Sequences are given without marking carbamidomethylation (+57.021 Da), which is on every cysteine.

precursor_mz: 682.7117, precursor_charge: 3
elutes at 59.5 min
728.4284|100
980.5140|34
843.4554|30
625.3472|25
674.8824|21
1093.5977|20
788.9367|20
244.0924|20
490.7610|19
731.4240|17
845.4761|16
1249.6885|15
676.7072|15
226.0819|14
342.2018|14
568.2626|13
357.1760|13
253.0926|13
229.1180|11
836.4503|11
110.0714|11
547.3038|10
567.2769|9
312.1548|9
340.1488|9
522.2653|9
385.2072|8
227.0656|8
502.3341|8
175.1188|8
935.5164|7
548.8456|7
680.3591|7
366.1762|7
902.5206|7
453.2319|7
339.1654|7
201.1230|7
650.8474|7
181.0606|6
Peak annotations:
- 175.1188: y_1 +R
- 502.3341: y_4 +TLL
- 728.4284: y_6 +PE
- 843.4554: y_7 +D
- 980.5140: y_8 +H
- 490.7610: y_8++
- 1093.5977: y_9 +L
- 547.3038: y_9++
- 1249.6885: y_11 +GV
- 625.3472: y_11++
- 674.8824: y_12++ +V
- 731.4240: y_13++ +L
- 788.9367: y_14++ +D
- 845.4761: y_15++ +L
- 244.0924: b_2 +QD
- 357.1760: b_3 +I
- 226.0819: b_2-H2O
- 227.0656: b_2-NH3
- 339.1654: b_3-H2O
- 340.1488: b_3-NH3
- 453.2319: b_4-NH3
- 567.2769: b_5-H2O
- 568.2626: b_5-NH3
- 680.3591: b_6-H2O
- 836.4503: b_8-H2O
- 935.5164: b_9-H2O
- 650.8474: b_12-H2O++
- 676.7072: precursor-H2O+++
- 201.1230: internal-DI-CO
- 229.1180: internal-DI
- 253.0926: internal-HD
- 342.2018: internal-DIL
- 366.1762: internal-LHD
- 385.2072: internal-DLVG
- 110.0714: imm. H
Proposed sequence: QDILDLVGVLHDPETLLR
Conf.: 0.99
PTMs: none; Molecular formula: C91H152N24O29; Calculated monoisotopic mass: 2045.1157 Da; Precursor mass error: -1.2 ppm; Cleavages seen: 12 of 17; From protein: Porphobilinogen deaminase (HMBS, P08397); Residues: 229-246; Species: Homo sapiens; Measured neutral mass: 2045.113 Da; Residues whose order the peaks leave open: Q1-D2, G8-V9, P13-E14, T15-L17

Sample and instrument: The material is from Homo sapiens. Fragmentation by HCD.